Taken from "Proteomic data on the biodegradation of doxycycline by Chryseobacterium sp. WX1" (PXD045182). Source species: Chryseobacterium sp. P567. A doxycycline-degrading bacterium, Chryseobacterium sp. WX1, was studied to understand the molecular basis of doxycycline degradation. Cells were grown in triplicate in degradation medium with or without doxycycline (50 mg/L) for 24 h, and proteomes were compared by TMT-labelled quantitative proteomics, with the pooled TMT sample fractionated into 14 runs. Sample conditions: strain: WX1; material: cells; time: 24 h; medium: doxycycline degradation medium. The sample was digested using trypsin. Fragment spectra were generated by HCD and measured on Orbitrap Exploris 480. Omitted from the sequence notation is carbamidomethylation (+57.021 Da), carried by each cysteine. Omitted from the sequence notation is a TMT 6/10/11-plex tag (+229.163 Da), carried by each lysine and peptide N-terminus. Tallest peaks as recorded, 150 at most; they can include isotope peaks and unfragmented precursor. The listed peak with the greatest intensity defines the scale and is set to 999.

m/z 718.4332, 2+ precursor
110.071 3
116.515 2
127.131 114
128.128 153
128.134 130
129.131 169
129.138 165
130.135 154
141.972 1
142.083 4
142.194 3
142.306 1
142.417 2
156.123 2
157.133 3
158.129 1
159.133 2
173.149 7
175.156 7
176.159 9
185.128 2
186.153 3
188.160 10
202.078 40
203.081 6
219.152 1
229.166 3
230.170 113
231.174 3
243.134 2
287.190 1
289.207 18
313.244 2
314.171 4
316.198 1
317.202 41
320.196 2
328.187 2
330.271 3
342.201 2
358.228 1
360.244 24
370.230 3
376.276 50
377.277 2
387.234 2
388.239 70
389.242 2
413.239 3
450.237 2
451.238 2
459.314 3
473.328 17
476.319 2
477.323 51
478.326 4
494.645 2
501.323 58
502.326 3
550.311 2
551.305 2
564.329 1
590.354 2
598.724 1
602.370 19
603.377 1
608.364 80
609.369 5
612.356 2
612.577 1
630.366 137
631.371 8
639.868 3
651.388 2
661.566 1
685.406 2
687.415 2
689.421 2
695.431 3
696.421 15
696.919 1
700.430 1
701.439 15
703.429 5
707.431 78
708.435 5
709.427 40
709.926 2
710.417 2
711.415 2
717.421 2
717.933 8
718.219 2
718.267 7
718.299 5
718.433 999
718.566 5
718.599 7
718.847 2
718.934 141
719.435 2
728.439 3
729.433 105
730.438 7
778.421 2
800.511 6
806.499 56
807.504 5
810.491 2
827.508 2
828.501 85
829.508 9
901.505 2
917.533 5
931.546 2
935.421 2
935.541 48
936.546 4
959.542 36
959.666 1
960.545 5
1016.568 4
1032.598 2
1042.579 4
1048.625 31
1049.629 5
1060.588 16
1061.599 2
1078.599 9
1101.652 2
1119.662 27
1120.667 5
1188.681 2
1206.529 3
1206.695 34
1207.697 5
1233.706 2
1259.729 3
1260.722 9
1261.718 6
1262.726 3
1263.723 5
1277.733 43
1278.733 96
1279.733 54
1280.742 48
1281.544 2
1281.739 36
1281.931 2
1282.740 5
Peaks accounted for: 127.131 reporter, 128.128 reporter, 128.134 reporter, 129.131 reporter, 129.138 reporter, 130.135 reporter, 157.133 internal AL-CO, 185.128 internal AL, 230.170 tag ion, 231.174 tag ion iso1, 243.134 internal LE, 289.207 a1+, 314.171 internal ALE, 317.202 b1+, 328.187 internal EVV, 342.201 internal LEV, 360.244 a2+, 370.230 b2-H2O+, 376.276 y1+, 377.277 y1+ iso1, 388.239 b2+, 389.242 b2+ iso1, 413.239 internal ALEV, 459.314 y2-H2O+, 473.328 a3+, 477.323 y2+, 478.326 y2+ iso1, 501.323 b3+, 502.326 b3+ iso1, 590.354 y3-H2O+, 602.370 a4+, 603.377 a4+ iso1, 608.364 y3+, 609.369 y3+ iso1, 612.356 b4-H2O+, 630.366 b4+, 631.371 b4+ iso1, 689.421 y4-H2O+, 701.439 a5+, 707.431 y4+, 708.435 y4+ iso1, 709.427 p-H2O++, 709.926 p-H2O++ iso1, 718.433 p++, 729.433 b5+, 730.438 b5+ iso1, 800.511 a6+, 806.499 y5+, 807.504 y5+ iso1, 810.491 b6-H2O+, 828.501 b6+, 829.508 b6+ iso1, 917.533 y6-H2O+, 931.546 a7+, 935.541 y6+, 936.546 y6+ iso1, 959.542 b7+, 960.545 b7+ iso1, 1032.598 a8+, 1042.579 b8-H2O+, 1048.625 y7+, 1049.629 y7+ iso1, 1060.588 b8+, 1061.599 b8+ iso1, 1101.652 y8-H2O+, 1119.662 y8+, 1120.667 y8+ iso1
Rank 1: SALEVVMTK
Certainty: 99%
Next best: none found
Modified residues: only the fixed ones
Chemical formula: C58[13C]8H116N12[15N]2O18S
Mass error: -0.2 ppm
Intensity explained: 81%
Backbone bonds with an ion: 8 of 8
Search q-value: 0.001
Residues whose order the peaks leave open: none